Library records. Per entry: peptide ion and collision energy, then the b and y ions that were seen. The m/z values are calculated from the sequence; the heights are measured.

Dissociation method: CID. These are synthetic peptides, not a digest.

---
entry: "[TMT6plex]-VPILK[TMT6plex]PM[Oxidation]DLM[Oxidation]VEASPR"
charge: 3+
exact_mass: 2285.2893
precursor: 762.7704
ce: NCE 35
mz: [979.536, 329.239, 684.920, 430.241, 918.471, 929.035, 741.462, 1033.498]
rel: [100, 33, 25, 17, 17, 17, 8, 8]
label: ["y_15++", "b_1", "b_8++", "y_4", "y_8", "b_12++", "b_9++", "y_9"]

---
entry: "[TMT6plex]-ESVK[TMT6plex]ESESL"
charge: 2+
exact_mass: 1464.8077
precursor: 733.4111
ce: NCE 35
mz: [624.348, 516.310, 667.864, 559.827, 1107.609, 451.789, 921.509, 359.213, 545.313, 446.245, 1020.577, 902.571, 1031.614]
rel: [100, 46, 43, 23, 19, 15, 12, 11, 10, 7, 5, 2, 2]
label: ["b_7++", "b_5++", "b_8++", "b_6++", "y_8", "b_4++", "y_6", "b_1", "b_3", "b_2", "y_7", "b_4", "b_5"]

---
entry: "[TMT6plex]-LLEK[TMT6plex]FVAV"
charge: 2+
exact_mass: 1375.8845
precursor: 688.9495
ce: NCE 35
mz: [594.891, 630.410, 545.357, 1034.645, 471.823, 585.381, 792.518, 343.254, 921.561, 456.338, 942.639, 1089.707]
rel: [100, 68, 55, 16, 15, 10, 10, 8, 8, 6, 2, 1]
label: ["b_6++", "b_7++", "b_5++", "y_7", "b_4++", "b_3", "y_5", "b_1", "y_6", "b_2", "b_4", "b_5"]

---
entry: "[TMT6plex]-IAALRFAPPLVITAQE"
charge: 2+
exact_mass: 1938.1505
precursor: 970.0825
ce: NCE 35
mz: [689.942, 746.484, 896.556, 797.008, 1378.877, 832.527, 1491.961, 640.408, 901.582, 972.619, 1279.809, 1664.046, 754.514, 1593.009, 1596.911, 1069.672, 414.291, 485.328, 561.288, 583.866, 343.254, 535.340, 598.413, 1341.753, 1525.874, 448.204, 870.493, 1454.837, 1038.583, 347.156]
rel: [100, 96, 53, 52, 38, 33, 28, 24, 21, 21, 15, 13, 11, 7, 7, 6, 5, 5, 5, 5, 4, 4, 4, 4, 4, 3, 3, 3, 2, 1]
label: ["b_11++", "b_12++", "b_15++", "b_13++", "b_11", "b_14++", "b_12", "b_10++", "b_6", "b_7", "b_10", "b_14", "b_5", "b_13", "y_15", "b_8", "b_2", "b_3", "y_5", "b_9++", "b_1", "b_8++", "b_4", "y_12", "y_14", "y_4", "y_8", "y_13", "y_10", "y_3"]

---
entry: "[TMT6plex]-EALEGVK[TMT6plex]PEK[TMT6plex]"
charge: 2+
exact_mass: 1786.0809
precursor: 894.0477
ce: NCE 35
mz: [1185.724, 602.371, 1115.719, 672.377, 714.945, 959.629, 376.276, 828.466, 706.414, 558.363, 543.334, 359.213, 430.250, 1244.761, 1411.820, 1428.883, 593.366, 729.398, 1357.846, 1058.697, 679.426, 622.884, 505.318, 529.852, 1282.777, 641.892]
rel: [100, 89, 80, 79, 63, 57, 46, 40, 38, 35, 34, 33, 32, 28, 24, 22, 21, 21, 14, 13, 10, 6, 4, 3, 3, 2]
label: ["b_7", "y_3", "y_6", "b_4", "y_9++", "y_4", "y_1", "b_6", "b_9++", "y_6++", "b_3", "b_1", "b_2", "y_7", "b_9", "y_9", "b_7++", "b_5", "y_8", "y_5", "y_8++", "y_7++", "y_2", "y_5++", "b_8", "b_8++"]

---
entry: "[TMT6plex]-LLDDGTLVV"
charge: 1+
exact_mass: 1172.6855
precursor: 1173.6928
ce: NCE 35
mz: [1056.614, 957.545, 686.392, 844.461, 571.365, 456.338, 743.414, 343.254]
rel: [100, 55, 52, 20, 19, 4, 4, 1]
label: ["b_8", "b_7", "b_4", "b_6", "b_3", "b_2", "b_5", "b_1"]

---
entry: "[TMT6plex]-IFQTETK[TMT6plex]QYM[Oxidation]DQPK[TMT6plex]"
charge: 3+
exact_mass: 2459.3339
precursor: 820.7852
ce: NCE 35
mz: [799.453, 930.484, 601.387, 717.922, 473.328, 1059.551, 376.276, 653.892, 994.514, 921.987]
rel: [100, 11, 4, 4, 3, 3, 2, 2, 2, 1]
label: ["b_9++", "b_11++", "y_3", "b_8++", "y_2", "y_13++", "y_1", "b_7++", "b_12++", "y_11++"]

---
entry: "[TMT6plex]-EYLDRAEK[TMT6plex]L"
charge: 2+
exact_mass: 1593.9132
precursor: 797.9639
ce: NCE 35
mz: [750.387, 845.541, 618.402, 732.417, 423.274, 489.360, 1106.568, 689.440, 1236.715, 359.213, 906.488, 522.276, 635.360, 960.568, 553.788, 977.525, 1073.652, 453.748, 480.787]
rel: [100, 87, 58, 57, 28, 28, 26, 19, 10, 9, 9, 8, 6, 6, 5, 4, 4, 1, 1]
label: ["b_4", "y_5", "y_3", "b_8++", "y_5++", "y_2", "b_7", "y_4", "y_8", "b_1", "b_5", "b_2", "b_3", "y_6", "b_7++", "b_6", "y_7", "b_5++", "y_6++"]

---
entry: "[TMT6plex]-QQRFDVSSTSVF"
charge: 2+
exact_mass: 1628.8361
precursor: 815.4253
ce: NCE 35
mz: [732.886, 683.352, 453.234, 639.836, 904.484, 726.367, 589.312, 502.280, 1003.552, 636.815, 789.457, 1365.696, 358.229, 545.796, 642.388, 1090.584, 486.287, 627.298, 1144.563, 1177.616, 1272.622, 1278.664, 265.155]
rel: [100, 63, 29, 27, 24, 16, 10, 9, 9, 5, 5, 5, 3, 3, 3, 3, 2, 2, 2, 2, 2, 2, 1]
label: ["b_11++", "b_10++", "y_4", "b_9++", "b_5", "y_7", "b_8++", "b_6++", "b_6", "y_11++", "b_4", "b_10", "b_1", "b_7++", "b_3", "b_7", "b_2", "y_6", "y_10", "b_8", "y_11", "b_9", "y_2"]

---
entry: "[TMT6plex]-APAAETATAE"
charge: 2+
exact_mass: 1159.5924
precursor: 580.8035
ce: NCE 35
mz: [841.462, 942.509, 320.145, 669.377, 219.098, 492.230]
rel: [100, 60, 40, 40, 20, 20]
label: ["b_7", "b_8", "y_3", "b_5", "y_2", "y_5"]